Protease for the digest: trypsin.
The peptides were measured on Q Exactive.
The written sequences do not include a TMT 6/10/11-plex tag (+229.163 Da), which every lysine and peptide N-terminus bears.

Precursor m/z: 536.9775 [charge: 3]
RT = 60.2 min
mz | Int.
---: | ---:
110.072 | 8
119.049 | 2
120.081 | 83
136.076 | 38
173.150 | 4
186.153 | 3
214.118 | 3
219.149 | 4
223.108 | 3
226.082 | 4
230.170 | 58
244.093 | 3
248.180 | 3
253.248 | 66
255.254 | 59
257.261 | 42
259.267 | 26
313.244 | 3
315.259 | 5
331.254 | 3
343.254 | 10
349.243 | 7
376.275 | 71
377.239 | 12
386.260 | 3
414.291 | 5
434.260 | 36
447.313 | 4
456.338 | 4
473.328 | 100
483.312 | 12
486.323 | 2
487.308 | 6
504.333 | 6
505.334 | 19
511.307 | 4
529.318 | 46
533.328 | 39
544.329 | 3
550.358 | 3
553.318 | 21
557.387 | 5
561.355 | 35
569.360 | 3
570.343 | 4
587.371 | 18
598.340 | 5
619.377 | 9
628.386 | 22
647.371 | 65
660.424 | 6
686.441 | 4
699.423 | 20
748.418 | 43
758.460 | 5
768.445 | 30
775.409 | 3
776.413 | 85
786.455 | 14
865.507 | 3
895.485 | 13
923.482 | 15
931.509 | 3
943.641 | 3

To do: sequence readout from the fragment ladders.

With a charge of 3+, the precursor at m/z 536.9775 amounts to 1607.911 Da as a neutral molecule.

y ladder, read from the C-terminal end, beginning with water plus a proton (19.018):
y1 376.275: +357.257 = K(+229.16)
y2 473.328: +97.053 = P
y3 587.371: +114.043 = N
y4 686.441: +99.070 = V
Last y ion to MH+: 922.48 = unidentified residues

Reading from the N-terminal end, the b series starts at a proton (1.007):
b1 377.239: +376.232 = F with the terminal +229.16
b2 434.260: +57.021 = G
b3 533.328: +99.068 = V
b4 647.371: +114.043 = N
b5 776.413: +129.042 = E
b6 923.482: +147.069 = F

Sequence matched: FGVNEFVNPK (theoretical mass 1607.908 Da).

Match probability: 99%
Explained peaks: 120.081 -> immonium F, 214.118 -> int VN, 226.082 -> int NE-H2O, 230.170 -> intact tag, 244.093 -> int NE, 349.243 -> a1+, 376.275 -> y1+, 377.239 -> b1+, 434.260 -> b2+, 473.328 -> y2+, 505.334 -> a3+, 533.328 -> b3+, 569.360 -> y3-H2O+, 570.343 -> y3-NH3+, 587.371 -> y3+, 619.377 -> a4+, 647.371 -> b4+, 686.441 -> y4+, 748.418 -> a5+, 776.413 -> b5+, 895.485 -> a6+, 923.482 -> b6+